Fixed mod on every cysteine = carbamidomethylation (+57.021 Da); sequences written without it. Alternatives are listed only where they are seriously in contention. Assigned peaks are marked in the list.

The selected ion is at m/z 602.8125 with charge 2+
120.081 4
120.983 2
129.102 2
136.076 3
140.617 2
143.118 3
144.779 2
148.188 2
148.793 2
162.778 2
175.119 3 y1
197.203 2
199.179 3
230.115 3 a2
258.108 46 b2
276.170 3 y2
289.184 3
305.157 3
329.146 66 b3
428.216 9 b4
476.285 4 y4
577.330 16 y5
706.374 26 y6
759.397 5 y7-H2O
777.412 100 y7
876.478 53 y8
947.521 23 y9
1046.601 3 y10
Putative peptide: [Carbamyl]-DVAVAETSLTR
Probability correct: 0.85
Close rivals: anything else 0.15
Share of listed intensity explained: 91% | Bond coverage: 9 of 10 | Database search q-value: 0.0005 | Measured neutral mass: 1203.610 Da | Stretches of unproven order: S8-L9

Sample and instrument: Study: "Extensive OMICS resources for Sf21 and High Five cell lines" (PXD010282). Species in the dataset: Spodoptera frugiperda and Trichoplusia ni. Sample conditions: strain: High Five; material: cells; extract: tryptic peptides, high pH reversed-phase prefractionated; method: MaxQuant Andromeda peak list, HCD FTMS. Proteins were cut into peptides with trypsin. The software merged each recognised isotope cluster into one peak at charge 1.